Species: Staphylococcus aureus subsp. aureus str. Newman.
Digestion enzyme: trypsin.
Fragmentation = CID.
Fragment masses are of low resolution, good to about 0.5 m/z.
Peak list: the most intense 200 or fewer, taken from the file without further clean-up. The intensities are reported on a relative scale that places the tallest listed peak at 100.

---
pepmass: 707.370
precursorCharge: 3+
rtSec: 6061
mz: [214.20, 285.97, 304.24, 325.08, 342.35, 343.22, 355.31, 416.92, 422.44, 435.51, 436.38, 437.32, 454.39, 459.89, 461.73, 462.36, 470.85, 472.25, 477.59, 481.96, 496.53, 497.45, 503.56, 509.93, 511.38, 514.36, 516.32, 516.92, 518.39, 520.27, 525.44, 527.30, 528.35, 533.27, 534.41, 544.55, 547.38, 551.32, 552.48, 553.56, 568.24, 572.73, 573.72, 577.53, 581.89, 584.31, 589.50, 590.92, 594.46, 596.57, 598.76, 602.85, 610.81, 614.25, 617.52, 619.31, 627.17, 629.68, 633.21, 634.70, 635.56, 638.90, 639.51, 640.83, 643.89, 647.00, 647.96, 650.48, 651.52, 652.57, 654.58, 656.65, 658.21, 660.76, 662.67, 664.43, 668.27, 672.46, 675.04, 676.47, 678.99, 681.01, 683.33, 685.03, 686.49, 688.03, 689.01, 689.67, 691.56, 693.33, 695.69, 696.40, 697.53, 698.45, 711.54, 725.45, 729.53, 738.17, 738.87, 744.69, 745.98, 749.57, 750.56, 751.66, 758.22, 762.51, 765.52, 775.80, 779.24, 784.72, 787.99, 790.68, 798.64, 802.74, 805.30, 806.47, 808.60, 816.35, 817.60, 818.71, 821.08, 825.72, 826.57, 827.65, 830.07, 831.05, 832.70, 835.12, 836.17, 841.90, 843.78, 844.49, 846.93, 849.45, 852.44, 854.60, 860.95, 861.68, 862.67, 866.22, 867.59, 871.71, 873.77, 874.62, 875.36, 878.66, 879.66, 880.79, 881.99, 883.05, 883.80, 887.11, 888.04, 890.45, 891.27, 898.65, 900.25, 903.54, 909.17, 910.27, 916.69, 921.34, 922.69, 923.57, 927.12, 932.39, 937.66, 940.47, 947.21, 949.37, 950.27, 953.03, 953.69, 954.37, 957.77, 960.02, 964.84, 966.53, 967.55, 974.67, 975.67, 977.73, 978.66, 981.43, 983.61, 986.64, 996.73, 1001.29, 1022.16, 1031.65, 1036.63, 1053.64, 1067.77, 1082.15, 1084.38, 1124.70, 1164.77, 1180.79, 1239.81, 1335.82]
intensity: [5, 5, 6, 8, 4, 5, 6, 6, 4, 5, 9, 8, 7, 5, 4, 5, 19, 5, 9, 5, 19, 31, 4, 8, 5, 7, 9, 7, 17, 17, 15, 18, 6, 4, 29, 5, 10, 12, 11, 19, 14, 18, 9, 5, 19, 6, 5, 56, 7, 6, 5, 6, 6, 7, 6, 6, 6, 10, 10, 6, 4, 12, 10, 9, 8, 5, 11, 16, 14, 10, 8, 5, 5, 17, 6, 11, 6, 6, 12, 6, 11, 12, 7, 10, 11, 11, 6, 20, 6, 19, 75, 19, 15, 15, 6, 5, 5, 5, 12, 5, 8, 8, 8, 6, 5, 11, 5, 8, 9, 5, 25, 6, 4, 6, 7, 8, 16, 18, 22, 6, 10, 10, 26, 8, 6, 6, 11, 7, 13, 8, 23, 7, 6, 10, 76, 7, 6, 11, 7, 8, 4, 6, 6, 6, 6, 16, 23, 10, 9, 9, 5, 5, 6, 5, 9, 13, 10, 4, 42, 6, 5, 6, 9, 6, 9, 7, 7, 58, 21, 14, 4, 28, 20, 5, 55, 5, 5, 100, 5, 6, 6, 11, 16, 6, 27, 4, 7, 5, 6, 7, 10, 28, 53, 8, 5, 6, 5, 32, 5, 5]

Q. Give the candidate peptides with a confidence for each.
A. STDLEVTHLALNDGTVEGLK[Label:13C(6)15N(2)]
Conf.: 99%

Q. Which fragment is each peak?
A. 966.53 is y18++; 852.44 is y16++; 940.47 is y9; 590.92 is b11++; 957.77 is y18-H2O++; 1067.77 is b10; 909.17 is y17++; 1180.79 is b11; 534.41 is b10++; 1053.64 is y10; 983.61 is b19++; 826.57 is y8; 787.99 is y15++; 553.56 is y5; 527.30 is y10++; 978.66 is b9-H2O; 898.65 is b17++; 647.96 is b12++; 688.03 is y13++; 436.38 is y4-H2O; 927.12 is b18++; 654.58 is y6; 827.65 is y8 isotope; 454.39 is y4; 996.73 is b9; 304.24 is b3; 711.54 is y7; 1124.70 is y11

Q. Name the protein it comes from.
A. Carbamoyl phosphate synthase small chain (carA, P63729), residues 302 to 321.

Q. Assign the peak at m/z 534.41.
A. The m/z 534.41 peak is b10++, meaning the first 10 residues (STDLEVTHLA), charge 2+.